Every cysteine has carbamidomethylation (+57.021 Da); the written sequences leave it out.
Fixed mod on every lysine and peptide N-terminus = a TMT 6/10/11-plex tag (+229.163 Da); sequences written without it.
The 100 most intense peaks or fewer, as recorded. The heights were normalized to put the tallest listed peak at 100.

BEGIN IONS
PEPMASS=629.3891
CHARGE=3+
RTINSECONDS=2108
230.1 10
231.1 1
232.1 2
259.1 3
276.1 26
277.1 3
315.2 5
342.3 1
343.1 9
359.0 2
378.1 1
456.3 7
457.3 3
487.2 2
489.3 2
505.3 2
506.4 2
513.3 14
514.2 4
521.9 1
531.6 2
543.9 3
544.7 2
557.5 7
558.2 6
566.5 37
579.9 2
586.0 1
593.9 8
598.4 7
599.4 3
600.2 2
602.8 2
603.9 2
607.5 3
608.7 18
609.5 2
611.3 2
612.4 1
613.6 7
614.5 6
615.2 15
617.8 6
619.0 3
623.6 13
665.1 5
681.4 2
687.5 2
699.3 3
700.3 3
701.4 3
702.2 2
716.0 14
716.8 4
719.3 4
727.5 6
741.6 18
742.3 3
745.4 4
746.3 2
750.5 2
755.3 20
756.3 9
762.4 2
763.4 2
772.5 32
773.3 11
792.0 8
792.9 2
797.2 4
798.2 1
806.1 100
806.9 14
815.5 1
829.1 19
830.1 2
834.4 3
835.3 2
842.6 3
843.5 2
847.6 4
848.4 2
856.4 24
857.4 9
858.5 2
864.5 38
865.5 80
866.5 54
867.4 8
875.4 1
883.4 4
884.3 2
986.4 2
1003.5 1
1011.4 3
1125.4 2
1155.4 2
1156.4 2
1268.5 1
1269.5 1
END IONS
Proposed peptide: ILGLEQQLKETR
Estimated probability: 99%
Alternative assignments: none found
Explained intensity: 60%
Bond coverage: 9 of 11
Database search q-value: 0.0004
Organism: Homo sapiens
Residues whose order the peaks leave open: L4-E5, L8-K9
Labelled peaks: b10²⁺ = 806.1, b6-H2O = 865.5, b6-H2O M+1 = 866.5, y7²⁺ = 566.5, y11²⁺ = 772.5, y2 = 276.1, b11²⁺ = 856.4, b5 = 755.3, b9²⁺ = 741.6, y10²⁺ = 716.0, b3 = 513.3, p-H2O³⁺ = 623.6, b1 = 343.1, b5 M+1 = 756.3, b2 = 456.3, a1 = 315.2, b6 = 883.4, b3 M+1 = 514.2, y4-NH3 = 745.4, b7 = 1011.4, y2-NH3 = 259.1, b2 M+1 = 457.3, y9²⁺ = 687.5, b6 M+1 = 884.3, b7²⁺ = 506.4, y4-NH3 M+1 = 746.3

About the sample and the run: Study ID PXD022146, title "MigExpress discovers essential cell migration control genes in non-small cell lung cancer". Sampled organism(s): Homo sapiens. Experimental condition: material: cultured cells (cell lysate); medium: RPMI with 10% FBS. Digestion was done with trypsin. Fragmentation by CID; spectra measured on Orbitrap Fusion Lumos. Low-resolution MS/MS; allow 0.5 m/z on fragment masses.